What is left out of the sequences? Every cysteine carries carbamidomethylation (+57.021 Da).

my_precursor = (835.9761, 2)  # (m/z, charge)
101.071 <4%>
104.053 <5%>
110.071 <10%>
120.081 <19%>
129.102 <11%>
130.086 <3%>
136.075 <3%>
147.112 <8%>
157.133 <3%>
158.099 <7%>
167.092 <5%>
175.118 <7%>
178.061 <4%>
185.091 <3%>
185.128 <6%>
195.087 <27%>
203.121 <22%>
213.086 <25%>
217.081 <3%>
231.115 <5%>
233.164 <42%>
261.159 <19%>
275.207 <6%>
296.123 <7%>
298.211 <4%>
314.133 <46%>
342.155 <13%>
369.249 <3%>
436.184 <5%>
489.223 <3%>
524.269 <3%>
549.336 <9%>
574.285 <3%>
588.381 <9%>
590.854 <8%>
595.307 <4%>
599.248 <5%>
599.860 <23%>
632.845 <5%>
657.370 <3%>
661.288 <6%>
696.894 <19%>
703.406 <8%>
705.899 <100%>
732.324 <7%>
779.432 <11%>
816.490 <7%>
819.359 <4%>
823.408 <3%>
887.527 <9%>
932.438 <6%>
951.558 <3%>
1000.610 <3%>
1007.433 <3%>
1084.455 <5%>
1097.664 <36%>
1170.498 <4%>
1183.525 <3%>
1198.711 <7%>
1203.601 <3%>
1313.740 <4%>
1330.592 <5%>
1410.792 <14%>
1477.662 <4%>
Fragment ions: 147.112 y1, 275.207 y2, 588.381 y5, 703.406 y6, 816.490 y7, 887.527 y8, 1000.610 y9, 1097.664 y10, 549.336 y10^2, 1198.711 y11, 599.860 y11^2, 1313.740 y12, 657.370 y12^2, 1410.792 y13, 705.899 y13^2, 779.432 y14^2, 261.159 b2, 574.285 b5, 129.102 y1-H2O, 130.086 y1-NH3, 590.854 y11-H2O^2, 696.894 y13-H2O^2, 233.164 a2, 157.133 LA-CO internal, 185.091 PD-CO internal, 185.128 LA internal, 213.086 PD internal, 217.081 DT internal, 296.123 PDT-H2O internal, 298.211 LAL internal, 314.133 PDT internal, 524.269 PDTPL internal, 595.307 PDTPLA internal, 120.081 F immonium
Interpretation: LFPDTPLALDANKKK
How sure: 0.99
Next best: -
PTMs: none; Chemical formula: C77H127N19O22; Calculated mass: 1669.9403 Da; Error: -1.6 ppm; Protein: Interleukin enhancer-binding factor 3 (ILF3, Q12906); Protein positions: 588-602; Protein's organism: Homo sapiens; Neutral mass: 1669.938 Da

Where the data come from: The biological source of the sample is Homo sapiens. Recorded for this sample: method: strong cation exchange fractionation; extract: strong cation exchange peptide fraction; fraction: SCX fraction X. The peptides come from proteins digested with trypsin. Fragmentation used: HCD.